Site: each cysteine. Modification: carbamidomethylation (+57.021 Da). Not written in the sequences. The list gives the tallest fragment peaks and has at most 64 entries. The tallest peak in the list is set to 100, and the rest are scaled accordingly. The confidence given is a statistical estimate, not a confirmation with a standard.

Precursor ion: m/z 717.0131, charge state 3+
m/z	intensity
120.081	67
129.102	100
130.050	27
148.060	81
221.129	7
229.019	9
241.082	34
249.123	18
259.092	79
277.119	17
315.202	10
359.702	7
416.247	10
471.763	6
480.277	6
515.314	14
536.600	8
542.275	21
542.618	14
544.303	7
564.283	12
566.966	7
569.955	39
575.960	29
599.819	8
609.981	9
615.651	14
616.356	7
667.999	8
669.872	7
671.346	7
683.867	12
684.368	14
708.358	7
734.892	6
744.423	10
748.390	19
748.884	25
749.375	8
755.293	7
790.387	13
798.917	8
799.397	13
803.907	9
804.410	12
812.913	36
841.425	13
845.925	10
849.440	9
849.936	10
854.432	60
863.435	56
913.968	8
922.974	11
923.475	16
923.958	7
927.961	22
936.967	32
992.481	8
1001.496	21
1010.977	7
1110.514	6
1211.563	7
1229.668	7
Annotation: y1 (148.060), y17²⁺ (1010.977), b3 (315.202), b4 (416.247), b5 (515.314), b6 (616.356), b7 (744.423), b11 (1229.668), b12²⁺ (683.867), b13²⁺ (748.390), b14²⁺ (812.913), b15²⁺ (863.435), b16²⁺ (936.967), b17²⁺ (1001.496), y1-H2O (130.050), y2-H2O (259.092), b14-H2O²⁺ (803.907), b15-H2O²⁺ (854.432), b16-H2O²⁺ (927.961), b17-H2O²⁺ (992.481), int. TF-CO (221.129), int. TF (249.123), int. FE (277.119), immonium F (120.081), b12²⁺ iso1 (684.368), b14-H2O²⁺ iso1 (804.410)
Best hit: KSVTVTQKVEEHEETFEE
Chance of being right: 0.99
Modified residues: none
Molecular formula: C92H145N23O36
Calculated monoisotopic mass: 2148.0223 Da
Share of listed intensity explained: 55%
From protein: Neurofilament medium polypeptide (NEFM, P07197)
Position in protein: 875-892
Precursor neutral mass: 2148.017 Da
Stretches of unproven order: S2-V3, K8-E11

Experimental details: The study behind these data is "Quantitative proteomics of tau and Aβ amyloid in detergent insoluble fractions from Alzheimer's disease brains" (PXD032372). Species sampled: Homo sapiens. Protease for the digest: Lys-N. Acquired on Orbitrap Eclipse with HCD.